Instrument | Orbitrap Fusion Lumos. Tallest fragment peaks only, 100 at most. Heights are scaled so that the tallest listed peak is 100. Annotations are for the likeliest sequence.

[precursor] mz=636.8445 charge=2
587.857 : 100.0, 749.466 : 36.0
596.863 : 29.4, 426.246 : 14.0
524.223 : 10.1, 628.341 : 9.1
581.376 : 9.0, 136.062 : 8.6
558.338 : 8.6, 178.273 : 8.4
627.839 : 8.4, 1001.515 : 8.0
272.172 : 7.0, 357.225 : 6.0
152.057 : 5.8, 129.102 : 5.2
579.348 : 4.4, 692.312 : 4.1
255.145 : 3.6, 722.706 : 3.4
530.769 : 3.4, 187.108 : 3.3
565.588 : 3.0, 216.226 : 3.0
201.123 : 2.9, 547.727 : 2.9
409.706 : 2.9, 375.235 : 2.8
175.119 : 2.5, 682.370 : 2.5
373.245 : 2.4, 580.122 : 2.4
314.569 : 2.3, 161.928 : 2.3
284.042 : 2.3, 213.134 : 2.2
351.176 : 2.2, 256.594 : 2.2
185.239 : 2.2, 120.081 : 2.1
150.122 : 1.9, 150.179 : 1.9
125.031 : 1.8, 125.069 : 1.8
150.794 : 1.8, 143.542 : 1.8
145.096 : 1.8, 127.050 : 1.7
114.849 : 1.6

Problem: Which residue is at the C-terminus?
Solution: Arginine (R)

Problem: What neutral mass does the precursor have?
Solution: Using (m/z − 1.00728) × 2, the mass is 1271.674 Da.

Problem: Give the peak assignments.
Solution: 175.119 y1 +R, 272.172 y2 +P, 581.376 y5 +PIV, 749.466 y7 +PA, 375.235 y7²⁺, 201.123 b2 +SL, 357.225 b3 +R, 524.223 b4 +S[Phospho], 692.312 b6 +PA, 1001.515 b9 +PIV, 255.145 y2-NH3, 426.246 b4-H3PO4, 587.857 prec-H3PO4²⁺, 627.839 prec-H2O²⁺, 628.341 prec-H2O²⁺ isotope

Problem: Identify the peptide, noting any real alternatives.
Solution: SLRS[Phospho]PAPIVPR (prob. 99%)

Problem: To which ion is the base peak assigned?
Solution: m/z 587.857 = prec-H3PO4²⁺; the whole peptide after loss of phosphoric acid.

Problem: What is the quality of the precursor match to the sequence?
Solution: Calculation gives m/z 636.8448, hence an error of -0.5 ppm.

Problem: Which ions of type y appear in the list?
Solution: y1, y2, y5 and y7.